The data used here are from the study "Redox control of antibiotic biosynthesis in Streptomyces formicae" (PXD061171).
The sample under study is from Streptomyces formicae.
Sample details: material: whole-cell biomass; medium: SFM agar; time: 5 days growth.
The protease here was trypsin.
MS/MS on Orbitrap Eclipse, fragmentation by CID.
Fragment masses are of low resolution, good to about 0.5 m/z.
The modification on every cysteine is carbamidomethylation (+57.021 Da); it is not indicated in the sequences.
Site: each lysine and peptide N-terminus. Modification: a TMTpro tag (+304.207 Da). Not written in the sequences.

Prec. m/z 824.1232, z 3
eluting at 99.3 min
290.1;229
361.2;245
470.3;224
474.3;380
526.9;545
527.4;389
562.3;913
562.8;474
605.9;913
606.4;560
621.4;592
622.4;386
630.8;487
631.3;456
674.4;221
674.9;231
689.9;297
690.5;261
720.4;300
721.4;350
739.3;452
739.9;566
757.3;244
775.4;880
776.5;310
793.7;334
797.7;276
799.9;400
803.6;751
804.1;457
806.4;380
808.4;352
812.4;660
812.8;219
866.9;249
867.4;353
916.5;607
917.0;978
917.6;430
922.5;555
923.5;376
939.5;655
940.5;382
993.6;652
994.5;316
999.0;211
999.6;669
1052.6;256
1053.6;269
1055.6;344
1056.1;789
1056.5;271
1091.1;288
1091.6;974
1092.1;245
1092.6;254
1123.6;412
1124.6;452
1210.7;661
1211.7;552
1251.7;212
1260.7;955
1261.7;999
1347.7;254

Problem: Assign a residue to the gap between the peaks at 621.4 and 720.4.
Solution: The gap is 99.0, which matches valine (V), residue mass 99.1.

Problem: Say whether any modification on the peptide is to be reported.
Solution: No.

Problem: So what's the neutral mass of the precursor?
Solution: Taking the proton mass 1.00728 off the m/z and then multiplying by 3 gives 2469.348 Da.

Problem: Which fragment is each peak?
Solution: 290.1 -> y2 +DR; 361.2 -> y3 +A; 474.3 -> y4 +L; 621.4 -> y5 +F; 720.4 -> y6 +V; 922.5 -> y8 +TT; 993.6 -> y9 +A; 1260.7 -> y12 +PAV; 630.8 -> y12++; 1347.7 -> y13 +S; 674.4 -> y13++; 939.5 -> b6; 470.3 -> b6++; 1052.6 -> b7 +L; 1123.6 -> b8 +A; 1210.7 -> b9 +S; 689.9 -> b11++ +PA; 739.3 -> b12++ +V; 775.4 -> b13++ +A; 999.0 -> b17++; 1055.6 -> b18++ +L; 1091.6 -> b19++ +A; 757.3 -> y15-H2O++; 866.9 -> b15-H2O++; 916.5 -> b16-H2O++; 923.5 -> y8 13C; 940.5 -> b6 13C; 994.5 -> y9 13C; 1211.7 -> b9 13C

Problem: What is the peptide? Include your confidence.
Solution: LAETGYLASPAVATTVFLADR, probability 99%

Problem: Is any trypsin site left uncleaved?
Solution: Count: 0.

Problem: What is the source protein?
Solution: MoxR-like ATPase (KY5_0457, A0A291Q1V2), residues 16 to 36.